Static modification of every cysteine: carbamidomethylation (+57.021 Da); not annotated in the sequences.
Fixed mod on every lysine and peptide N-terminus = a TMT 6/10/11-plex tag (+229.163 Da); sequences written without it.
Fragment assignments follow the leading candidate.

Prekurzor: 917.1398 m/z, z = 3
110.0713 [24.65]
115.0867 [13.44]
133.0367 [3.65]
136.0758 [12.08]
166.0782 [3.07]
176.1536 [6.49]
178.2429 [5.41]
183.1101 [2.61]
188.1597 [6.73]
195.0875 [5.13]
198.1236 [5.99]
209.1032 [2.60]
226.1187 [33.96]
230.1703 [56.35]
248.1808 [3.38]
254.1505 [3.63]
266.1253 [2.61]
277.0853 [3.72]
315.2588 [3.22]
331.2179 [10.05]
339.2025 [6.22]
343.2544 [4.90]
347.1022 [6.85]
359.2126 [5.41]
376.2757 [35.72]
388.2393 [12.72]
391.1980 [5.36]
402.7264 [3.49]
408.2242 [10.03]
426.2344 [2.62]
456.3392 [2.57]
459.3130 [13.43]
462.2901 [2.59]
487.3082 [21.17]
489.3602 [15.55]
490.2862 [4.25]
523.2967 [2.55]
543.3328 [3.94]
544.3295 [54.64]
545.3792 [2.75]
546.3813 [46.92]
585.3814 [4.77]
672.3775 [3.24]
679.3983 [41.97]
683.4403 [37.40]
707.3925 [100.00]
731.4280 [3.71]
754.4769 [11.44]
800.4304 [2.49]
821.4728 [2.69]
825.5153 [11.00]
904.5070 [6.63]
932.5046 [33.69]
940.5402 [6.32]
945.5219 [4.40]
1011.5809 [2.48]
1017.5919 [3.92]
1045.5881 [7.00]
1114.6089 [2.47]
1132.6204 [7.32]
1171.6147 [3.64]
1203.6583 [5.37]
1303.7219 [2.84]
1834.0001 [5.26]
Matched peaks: 110.0713 -> imm. H | 136.0758 -> imm. Y | 195.0875 -> int(HG) | 198.1236 -> int(PQ-CO) | 209.1032 -> int(AH) | 226.1187 -> int(PQ) | 230.1703 -> intact tag | 266.1253 -> int(AHG) | 277.0853 -> int(M(ox)E) | 331.2179 -> b(1) | 339.2025 -> int(PQL) | 347.1022 -> int(CAD) | 376.2757 -> y(1) | 388.2393 -> b(2) | 426.2344 -> int(PQLS) | 459.3130 -> a(3) | 487.3082 -> b(3) | 489.3602 -> y(2) | 544.3295 -> b(4) | 546.3813 -> y(3) | 679.3983 -> a(5) | 683.4403 -> y(4) | 707.3925 -> b(5) | 754.4769 -> y(5) | 825.5153 -> y(6) | 904.5070 -> a(7) | 932.5046 -> b(7) | 940.5402 -> y(7) | 1011.5809 -> y(8) | 1017.5919 -> a(8) | 1045.5881 -> b(8) | 1114.6089 -> b(9)-H2O | 1132.6204 -> b(9) | 1171.6147 -> y(9) | 1203.6583 -> b(10)
Peptide call: TGVGYPQLSAVM(ox)ECADAAHGLK
How sure: near certain
Other possibilities: nothing close
Calculated mass: 2748.3981 Da
Share of listed intensity explained: 84%
Backbone bonds with an ion: 18 of 21
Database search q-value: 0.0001
Protein: GMP reductase 2 (GMPR2, Q9P2T1)

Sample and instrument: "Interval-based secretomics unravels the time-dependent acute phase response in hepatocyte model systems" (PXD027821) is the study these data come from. The sample was taken from Homo sapiens. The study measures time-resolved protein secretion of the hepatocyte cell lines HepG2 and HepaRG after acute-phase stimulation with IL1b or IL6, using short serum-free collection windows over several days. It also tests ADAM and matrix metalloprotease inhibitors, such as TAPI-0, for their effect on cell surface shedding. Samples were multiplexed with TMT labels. Experimental condition: material: secretome (cell culture supernatant). Enzyme: trypsin. The instrument in this experiment was Q Exactive.